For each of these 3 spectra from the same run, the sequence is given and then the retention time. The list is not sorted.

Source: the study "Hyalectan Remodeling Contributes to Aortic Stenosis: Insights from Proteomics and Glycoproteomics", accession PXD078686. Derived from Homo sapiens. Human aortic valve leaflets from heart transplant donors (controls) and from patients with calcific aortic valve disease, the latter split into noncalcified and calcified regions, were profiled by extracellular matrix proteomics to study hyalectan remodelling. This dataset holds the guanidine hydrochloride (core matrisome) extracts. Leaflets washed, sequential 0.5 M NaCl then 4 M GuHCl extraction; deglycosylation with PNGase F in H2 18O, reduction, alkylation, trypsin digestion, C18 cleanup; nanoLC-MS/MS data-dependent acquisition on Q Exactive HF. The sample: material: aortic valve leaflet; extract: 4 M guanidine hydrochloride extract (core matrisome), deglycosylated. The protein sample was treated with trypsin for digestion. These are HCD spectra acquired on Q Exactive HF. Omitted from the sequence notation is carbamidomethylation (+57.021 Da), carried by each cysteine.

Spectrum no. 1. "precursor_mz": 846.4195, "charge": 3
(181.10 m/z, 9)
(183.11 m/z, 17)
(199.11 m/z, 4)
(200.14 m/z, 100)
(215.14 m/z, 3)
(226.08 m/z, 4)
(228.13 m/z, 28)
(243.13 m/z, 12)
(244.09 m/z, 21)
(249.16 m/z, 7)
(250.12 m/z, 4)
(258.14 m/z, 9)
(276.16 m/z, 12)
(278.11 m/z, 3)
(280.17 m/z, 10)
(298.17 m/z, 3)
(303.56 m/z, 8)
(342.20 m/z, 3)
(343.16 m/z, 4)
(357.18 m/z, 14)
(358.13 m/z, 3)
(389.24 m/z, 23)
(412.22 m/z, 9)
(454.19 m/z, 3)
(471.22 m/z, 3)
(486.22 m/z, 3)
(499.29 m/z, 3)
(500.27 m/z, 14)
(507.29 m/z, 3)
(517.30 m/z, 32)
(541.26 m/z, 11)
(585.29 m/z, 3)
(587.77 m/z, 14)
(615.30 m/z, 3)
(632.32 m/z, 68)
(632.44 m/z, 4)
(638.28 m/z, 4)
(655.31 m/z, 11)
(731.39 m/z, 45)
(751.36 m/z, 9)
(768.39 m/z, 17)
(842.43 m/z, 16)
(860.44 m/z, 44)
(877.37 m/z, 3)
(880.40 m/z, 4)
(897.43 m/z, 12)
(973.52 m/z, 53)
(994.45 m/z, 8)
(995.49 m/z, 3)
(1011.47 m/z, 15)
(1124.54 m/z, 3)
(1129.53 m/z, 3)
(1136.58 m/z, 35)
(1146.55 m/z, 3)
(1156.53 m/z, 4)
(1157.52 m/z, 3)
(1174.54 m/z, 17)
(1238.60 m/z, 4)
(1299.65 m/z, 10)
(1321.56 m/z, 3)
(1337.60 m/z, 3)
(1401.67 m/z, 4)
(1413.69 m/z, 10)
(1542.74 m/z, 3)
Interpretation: NIPTVNENLENYYLEVN[+0.9840]QLEK [secure, 99%]
Ion assignments:
(181.10 m/z, 9) (int(PT-H2O))
(183.11 m/z, 17) (?)
(199.11 m/z, 4) (int(PT))
(200.14 m/z, 100) (a2)
(215.14 m/z, 3) (int(LE-CO))
(226.08 m/z, 4) (int(NE-H2O))
(228.13 m/z, 28) (b2)
(243.13 m/z, 12) (int(LE))
(244.09 m/z, 21) (int(NE))
(249.16 m/z, 7) (?)
(250.12 m/z, 4) (int(NY-CO))
(258.14 m/z, 9) (y2-H2O)
(276.16 m/z, 12) (y2)
(278.11 m/z, 3) (int(NY))
(280.17 m/z, 10) (int(PTV-H2O))
(298.17 m/z, 3) (int(PTV))
(303.56 m/z, 8) (?)
(342.20 m/z, 3) (int(LEV))
(343.16 m/z, 4) (int(VNE))
(357.18 m/z, 14) (int(ENL))
(358.13 m/z, 3) (int(NEN))
(389.24 m/z, 23) (y3)
(412.22 m/z, 9) (int(PTVN))
(454.19 m/z, 3) (?)
(471.22 m/z, 3) (int(NENL))
(486.22 m/z, 3) (int(ENLE))
(499.29 m/z, 3) (y4-H2O)
(500.27 m/z, 14) (y4-NH3)
(507.29 m/z, 3) (b5-H2O)
(517.30 m/z, 32) (y4)
(541.26 m/z, 11) (int(PTVNE))
(585.29 m/z, 3) (?)
(587.77 m/z, 14) (?)
(615.30 m/z, 3) (y5-NH3)
(632.32 m/z, 68) (y5)
(632.44 m/z, 4) (?)
(638.28 m/z, 4) (?)
(655.31 m/z, 11) (int(PTVNEN))
(731.39 m/z, 45) (y6)
(751.36 m/z, 9) (b7-NH3)
(768.39 m/z, 17) (b7)
(842.43 m/z, 16) (y7-H2O)
(860.44 m/z, 44) (y7)
(877.37 m/z, 3) (?)
(880.40 m/z, 4) (?)
(897.43 m/z, 12) (?)
(973.52 m/z, 53) (y8)
(994.45 m/z, 8) (?)
(995.49 m/z, 3) (?)
(1011.47 m/z, 15) (?)
(1124.54 m/z, 3) (?)
(1129.53 m/z, 3) (?)
(1136.58 m/z, 35) (y9)
(1146.55 m/z, 3) (y19-H2O++)
(1156.53 m/z, 4) (?)
(1157.52 m/z, 3) (?)
(1174.54 m/z, 17) (?)
(1238.60 m/z, 4) (b11)
(1299.65 m/z, 10) (y10)
(1321.56 m/z, 3) (?)
(1337.60 m/z, 3) (?)
(1401.67 m/z, 4) (b12)
(1413.69 m/z, 10) (y11)
(1542.74 m/z, 3) (y12)
tR = 79.5 min

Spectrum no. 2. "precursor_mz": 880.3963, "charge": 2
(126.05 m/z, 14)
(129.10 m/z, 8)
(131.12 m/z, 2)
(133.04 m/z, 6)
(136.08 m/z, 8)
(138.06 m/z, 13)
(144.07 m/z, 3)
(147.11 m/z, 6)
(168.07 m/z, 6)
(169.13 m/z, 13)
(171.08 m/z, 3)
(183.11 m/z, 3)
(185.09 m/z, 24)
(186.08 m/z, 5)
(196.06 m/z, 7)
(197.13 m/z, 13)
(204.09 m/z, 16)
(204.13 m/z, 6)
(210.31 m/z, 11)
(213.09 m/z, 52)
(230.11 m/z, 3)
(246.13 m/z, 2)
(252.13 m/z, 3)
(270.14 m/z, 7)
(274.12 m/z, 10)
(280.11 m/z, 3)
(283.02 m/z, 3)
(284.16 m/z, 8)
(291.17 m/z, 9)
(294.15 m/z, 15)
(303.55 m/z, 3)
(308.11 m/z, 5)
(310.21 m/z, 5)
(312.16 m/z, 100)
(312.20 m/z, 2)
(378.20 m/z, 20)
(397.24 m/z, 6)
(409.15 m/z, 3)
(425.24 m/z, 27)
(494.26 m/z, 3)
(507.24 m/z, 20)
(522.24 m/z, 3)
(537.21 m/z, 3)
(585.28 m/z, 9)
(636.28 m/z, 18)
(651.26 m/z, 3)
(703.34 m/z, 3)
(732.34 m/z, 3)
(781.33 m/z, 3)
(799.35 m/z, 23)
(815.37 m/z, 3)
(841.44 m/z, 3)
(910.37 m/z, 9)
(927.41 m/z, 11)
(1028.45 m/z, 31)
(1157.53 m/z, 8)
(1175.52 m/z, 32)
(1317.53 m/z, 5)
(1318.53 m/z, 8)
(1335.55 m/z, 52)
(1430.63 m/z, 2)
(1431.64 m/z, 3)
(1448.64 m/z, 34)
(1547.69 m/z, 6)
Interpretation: DPVLCFTQYEESSGK [secure, 99%]
Ion assignments:
(126.05 m/z, 14) (?)
(129.10 m/z, 8) (y1-H2O)
(131.12 m/z, 2) (?)
(133.04 m/z, 6) (imm C(cam))
(136.08 m/z, 8) (imm Y)
(138.06 m/z, 13) (?)
(144.07 m/z, 3) (?)
(147.11 m/z, 6) (y1)
(168.07 m/z, 6) (?)
(169.13 m/z, 13) (int(PV-CO))
(171.08 m/z, 3) (?)
(183.11 m/z, 3) (?)
(185.09 m/z, 24) (a2)
(186.08 m/z, 5) (?)
(196.06 m/z, 7) (?)
(197.13 m/z, 13) (int(PV))
(204.09 m/z, 16) (?)
(204.13 m/z, 6) (y2)
(210.31 m/z, 11) (?)
(213.09 m/z, 52) (b2)
(230.11 m/z, 3) (int(TQ))
(246.13 m/z, 2) (int(LC-CO))
(252.13 m/z, 3) (?)
(270.14 m/z, 7) (?)
(274.12 m/z, 10) (int(LC))
(280.11 m/z, 3) (int(CF-CO))
(283.02 m/z, 3) (?)
(284.16 m/z, 8) (a3)
(291.17 m/z, 9) (y3)
(294.15 m/z, 15) (b3-H2O)
(303.55 m/z, 3) (?)
(308.11 m/z, 5) (int(CF))
(310.21 m/z, 5) (int(PVL))
(312.16 m/z, 100) (b3)
(312.20 m/z, 2) (?)
(378.20 m/z, 20) (y4)
(397.24 m/z, 6) (a4)
(409.15 m/z, 3) (int(CFT))
(425.24 m/z, 27) (b4)
(494.26 m/z, 3) (?)
(507.24 m/z, 20) (y5)
(522.24 m/z, 3) (int(LCFT))
(537.21 m/z, 3) (int(CFTQ))
(585.28 m/z, 9) (b5)
(636.28 m/z, 18) (y6)
(651.26 m/z, 3) (?)
(703.34 m/z, 3) (?)
(732.34 m/z, 3) (b6)
(781.33 m/z, 3) (y7-H2O)
(799.35 m/z, 23) (y7)
(815.37 m/z, 3) (b7-H2O)
(841.44 m/z, 3) (?)
(910.37 m/z, 9) (y8-NH3)
(927.41 m/z, 11) (y8)
(1028.45 m/z, 31) (y9)
(1157.53 m/z, 8) (?)
(1175.52 m/z, 32) (y10)
(1317.53 m/z, 5) (y11-H2O)
(1318.53 m/z, 8) (y11-NH3)
(1335.55 m/z, 52) (y11)
(1430.63 m/z, 2) (y12-H2O)
(1431.64 m/z, 3) (y12-H2O 13C)
(1448.64 m/z, 34) (y12)
(1547.69 m/z, 6) (?)
tR = 64.4 min

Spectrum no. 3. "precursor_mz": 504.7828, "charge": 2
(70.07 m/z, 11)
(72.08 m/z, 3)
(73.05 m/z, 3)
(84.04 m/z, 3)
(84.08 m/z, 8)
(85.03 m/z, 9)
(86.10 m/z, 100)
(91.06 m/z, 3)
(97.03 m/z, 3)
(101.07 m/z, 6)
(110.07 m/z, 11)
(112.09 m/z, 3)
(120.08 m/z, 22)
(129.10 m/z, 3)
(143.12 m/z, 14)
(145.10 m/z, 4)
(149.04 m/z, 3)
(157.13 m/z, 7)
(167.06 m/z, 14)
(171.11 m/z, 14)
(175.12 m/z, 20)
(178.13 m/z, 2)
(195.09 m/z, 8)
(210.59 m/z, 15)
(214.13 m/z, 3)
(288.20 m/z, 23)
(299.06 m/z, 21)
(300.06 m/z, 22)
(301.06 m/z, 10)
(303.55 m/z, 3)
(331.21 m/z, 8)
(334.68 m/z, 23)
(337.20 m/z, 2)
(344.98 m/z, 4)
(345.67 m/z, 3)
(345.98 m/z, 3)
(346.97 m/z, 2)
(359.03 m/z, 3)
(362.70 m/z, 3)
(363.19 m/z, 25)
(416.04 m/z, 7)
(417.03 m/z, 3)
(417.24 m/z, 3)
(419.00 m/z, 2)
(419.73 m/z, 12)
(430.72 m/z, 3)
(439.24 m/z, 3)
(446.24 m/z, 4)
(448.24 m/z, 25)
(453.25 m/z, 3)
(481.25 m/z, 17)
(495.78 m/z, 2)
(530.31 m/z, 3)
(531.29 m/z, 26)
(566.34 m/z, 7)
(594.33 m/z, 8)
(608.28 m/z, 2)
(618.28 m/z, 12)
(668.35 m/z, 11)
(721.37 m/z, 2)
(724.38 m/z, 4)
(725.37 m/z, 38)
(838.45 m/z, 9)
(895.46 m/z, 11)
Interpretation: LGLGHNQ[+0.9840]IR [probable, 90%]; alternatively LGLGHN[+0.9840]QIR [outside chance, 10%]
Ion assignments, taking the likeliest candidate:
(70.07 m/z, 11) (?)
(72.08 m/z, 3) (?)
(73.05 m/z, 3) (?)
(84.04 m/z, 3) (?)
(84.08 m/z, 8) (?)
(85.03 m/z, 9) (?)
(86.10 m/z, 100) (imm L/I)
(91.06 m/z, 3) (?)
(97.03 m/z, 3) (?)
(101.07 m/z, 6) (?)
(110.07 m/z, 11) (imm H)
(112.09 m/z, 3) (imm R-NH3)
(120.08 m/z, 22) (?)
(129.10 m/z, 3) (?)
(143.12 m/z, 14) (a2)
(145.10 m/z, 4) (?)
(149.04 m/z, 3) (?)
(157.13 m/z, 7) (?)
(167.06 m/z, 14) (?)
(171.11 m/z, 14) (b2)
(175.12 m/z, 20) (y1)
(178.13 m/z, 2) (?)
(195.09 m/z, 8) (int(GH))
(210.59 m/z, 15) (?)
(214.13 m/z, 3) (?)
(288.20 m/z, 23) (y2)
(299.06 m/z, 21) (?)
(300.06 m/z, 22) (?)
(301.06 m/z, 10) (?)
(303.55 m/z, 3) (?)
(331.21 m/z, 8) (?)
(334.68 m/z, 23) (y5++)
(337.20 m/z, 2) (?)
(344.98 m/z, 4) (?)
(345.67 m/z, 3) (?)
(345.98 m/z, 3) (?)
(346.97 m/z, 2) (?)
(359.03 m/z, 3) (?)
(362.70 m/z, 3) (?)
(363.19 m/z, 25) (y6++)
(416.04 m/z, 7) (?)
(417.03 m/z, 3) (?)
(417.24 m/z, 3) (y3)
(419.00 m/z, 2) (?)
(419.73 m/z, 12) (y7++)
(430.72 m/z, 3) (?)
(439.24 m/z, 3) (?)
(446.24 m/z, 4) (?)
(448.24 m/z, 25) (y8++)
(453.25 m/z, 3) (?)
(481.25 m/z, 17) (?)
(495.78 m/z, 2) (parent-H2O++)
(530.31 m/z, 3) (?)
(531.29 m/z, 26) (y4)
(566.34 m/z, 7) (?)
(594.33 m/z, 8) (?)
(608.28 m/z, 2) (?)
(618.28 m/z, 12) (?)
(668.35 m/z, 11) (y5)
(721.37 m/z, 2) (b7)
(724.38 m/z, 4) (?)
(725.37 m/z, 38) (y6)
(838.45 m/z, 9) (y7)
(895.46 m/z, 11) (?)
tR = 18.1 min